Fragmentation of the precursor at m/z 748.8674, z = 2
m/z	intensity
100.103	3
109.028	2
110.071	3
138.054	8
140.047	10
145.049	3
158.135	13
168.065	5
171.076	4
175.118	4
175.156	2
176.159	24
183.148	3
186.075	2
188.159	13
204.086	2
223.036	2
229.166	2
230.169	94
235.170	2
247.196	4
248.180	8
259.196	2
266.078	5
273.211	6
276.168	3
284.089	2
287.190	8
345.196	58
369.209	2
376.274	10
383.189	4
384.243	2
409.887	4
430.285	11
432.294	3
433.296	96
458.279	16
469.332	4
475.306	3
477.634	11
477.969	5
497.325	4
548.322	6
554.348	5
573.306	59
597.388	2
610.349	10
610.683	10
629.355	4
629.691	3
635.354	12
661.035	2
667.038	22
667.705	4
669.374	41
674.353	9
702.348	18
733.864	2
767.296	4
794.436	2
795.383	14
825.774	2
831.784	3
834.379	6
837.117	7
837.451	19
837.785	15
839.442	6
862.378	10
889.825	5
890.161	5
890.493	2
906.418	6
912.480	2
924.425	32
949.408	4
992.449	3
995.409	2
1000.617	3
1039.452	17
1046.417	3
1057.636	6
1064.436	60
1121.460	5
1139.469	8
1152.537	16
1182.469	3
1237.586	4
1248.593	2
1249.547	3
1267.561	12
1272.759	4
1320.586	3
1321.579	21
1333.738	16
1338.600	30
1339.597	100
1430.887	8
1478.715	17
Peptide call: (+229.16)-DIDEC(+57.02)SDGK(+229.16)
Probability: 99%
Close rivals: none
Modified residues: a TMT 6/10/11-plex tag on the N-terminus, carbamidomethylation on C5 and a TMT 6/10/11-plex tag on K9
Elemental formula: C55[13C]8H103N13[15N]2O24S
Matched intensity: 48%
Cleavages seen: 8 of 8
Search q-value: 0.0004
Observed mass: 1495.720 Da
Order not shown by the fragments: none
Interpreted peaks: 376.274: y1, 433.296: y2, 548.322: y3, 635.354: y4, 795.383: y5, 924.425: y6, 1039.452: y7, 1152.537: y8, 345.196: b1, 458.279: b2, 573.306: b3, 702.348: b4, 862.378: b5, 949.408: b6, 1064.436: b7, 1121.460: b8, 906.418: y6-H2O, 1046.417: b7-H2O, 430.285: a2, 674.353: a4, 834.379: a5, 230.169: whole tag

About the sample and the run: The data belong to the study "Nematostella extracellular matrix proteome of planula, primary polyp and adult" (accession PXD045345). The sample under study is from Nematostella vectensis. Recorded for this sample: material: decellularized mesoglea (extracellular matrix). The digesting enzyme was trypsin. Acquisition instrument: Q Exactive.